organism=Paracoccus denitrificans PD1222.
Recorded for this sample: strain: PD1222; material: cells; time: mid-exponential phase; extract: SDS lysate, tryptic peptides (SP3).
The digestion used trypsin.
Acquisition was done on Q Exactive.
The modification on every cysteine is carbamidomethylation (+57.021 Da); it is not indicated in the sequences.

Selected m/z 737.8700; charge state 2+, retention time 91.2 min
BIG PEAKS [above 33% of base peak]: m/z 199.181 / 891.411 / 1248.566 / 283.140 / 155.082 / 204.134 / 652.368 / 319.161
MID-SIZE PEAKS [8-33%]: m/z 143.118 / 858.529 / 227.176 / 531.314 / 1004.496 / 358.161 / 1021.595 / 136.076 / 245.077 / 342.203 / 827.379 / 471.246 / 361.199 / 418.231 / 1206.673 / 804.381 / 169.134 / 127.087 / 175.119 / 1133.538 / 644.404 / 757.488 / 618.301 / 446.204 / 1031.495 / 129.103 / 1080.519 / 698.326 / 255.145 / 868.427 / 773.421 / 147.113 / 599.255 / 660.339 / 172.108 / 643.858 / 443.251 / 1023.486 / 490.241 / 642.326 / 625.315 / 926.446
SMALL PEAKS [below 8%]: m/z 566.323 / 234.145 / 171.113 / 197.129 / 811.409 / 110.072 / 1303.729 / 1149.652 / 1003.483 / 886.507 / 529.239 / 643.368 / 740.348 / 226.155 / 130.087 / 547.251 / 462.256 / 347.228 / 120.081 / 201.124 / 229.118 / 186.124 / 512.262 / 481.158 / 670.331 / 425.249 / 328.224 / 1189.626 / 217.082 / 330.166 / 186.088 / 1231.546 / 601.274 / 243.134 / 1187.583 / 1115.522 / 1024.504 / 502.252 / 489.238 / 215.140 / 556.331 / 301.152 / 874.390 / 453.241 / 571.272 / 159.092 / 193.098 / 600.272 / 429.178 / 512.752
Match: LIDEISWQEWR
Assignment confidence: near certain, 99%
Calculated mass: 1473.7252 Da | Precursor mass error: +0.1 ppm | Matched intensity: 36% | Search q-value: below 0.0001 | From protein: Short-chain dehydrogenase/reductase SDR (Pden_2754, A1B5P4) | Protein positions: 90-100 | Organism: Paracoccus denitrificans
Peak assignments: imm. W (159.09), y1 (175.12), a2 (199.18), b2 (227.18), internal EIS (330.17), b3 (342.20), internal IDE (358.16), y2 (361.20), a4 (443.25), b4 (471.25), y3 (490.24), b5-18 (566.32), y4-17 (601.27), y4 (618.30), y5 (804.38), y6-17 (874.39), y6 (891.41), y7 (1004.50), y8-18 (1115.52), y8 (1133.54), y9-17 (1231.55), y9 (1248.57)
Likely also present: GLPGQYTLILVDGK/2 at m/z 737.42, with y1 (147.11), b2 (171.11), y2 (204.13), y3 (319.16), y4 (418.23), y5 (531.31), y7 (757.49), y8 (858.53), y9 (1021.60), y10 (1149.65), y11 (1206.67), y12 (1303.73)